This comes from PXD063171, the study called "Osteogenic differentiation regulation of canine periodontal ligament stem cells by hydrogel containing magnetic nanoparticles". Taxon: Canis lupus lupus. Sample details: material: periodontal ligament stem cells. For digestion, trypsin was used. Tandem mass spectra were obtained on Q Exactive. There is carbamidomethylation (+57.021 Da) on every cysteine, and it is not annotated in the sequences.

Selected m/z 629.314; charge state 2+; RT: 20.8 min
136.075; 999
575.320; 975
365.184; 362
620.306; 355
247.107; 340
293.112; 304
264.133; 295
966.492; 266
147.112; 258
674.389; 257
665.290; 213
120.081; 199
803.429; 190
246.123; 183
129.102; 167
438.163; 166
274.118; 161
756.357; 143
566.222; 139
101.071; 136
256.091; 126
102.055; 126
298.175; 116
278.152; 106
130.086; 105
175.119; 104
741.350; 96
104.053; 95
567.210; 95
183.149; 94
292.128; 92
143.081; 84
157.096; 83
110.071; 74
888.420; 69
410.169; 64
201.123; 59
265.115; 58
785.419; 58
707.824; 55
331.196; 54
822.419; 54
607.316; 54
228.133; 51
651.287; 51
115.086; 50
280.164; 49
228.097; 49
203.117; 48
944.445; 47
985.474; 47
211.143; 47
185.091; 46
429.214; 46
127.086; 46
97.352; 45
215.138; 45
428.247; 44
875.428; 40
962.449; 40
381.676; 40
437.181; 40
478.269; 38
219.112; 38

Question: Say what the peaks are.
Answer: 147.11 y1 | 278.15 y2 | 365.18 y3 | 478.27 y4 | 575.32 y5 | 674.39 y6 | 803.43 y7 | 966.49 y8 | 292.13 b2 | 129.10 y1-H2O | 130.09 y1-NH3 | 785.42 y7-H2O | 274.12 b2-H2O | 437.18 b3-H2O | 438.16 b3-NH3 | 566.22 b4-H2O | 567.21 b4-NH3 | 665.29 b5-H2O | 875.43 b7-H2O | 101.07 a1 | 264.13 a2 | 620.31 precursor-H2O 2+ | 183.15 int PI-CO | 201.12 int IS | 211.14 int PI | 280.16 int PIS-H2O | 293.11 int YE | 298.18 int PIS | 429.21 int PISM | 102.06 E immonium | 104.05 M immonium | 136.08 Y immonium

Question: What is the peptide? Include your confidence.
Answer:
  QYYEVPISMK, probability 99%

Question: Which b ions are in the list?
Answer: b2.

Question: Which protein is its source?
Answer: Coiled-coil domain-containing protein 80 (CCDC80, A0A8P0SFM7), residues 737 to 746 (not unique: other genes encoding it, 1).

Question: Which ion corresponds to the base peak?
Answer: The ion at m/z 136.075 is Y immonium, corresponding to the immonium ion of tyrosine.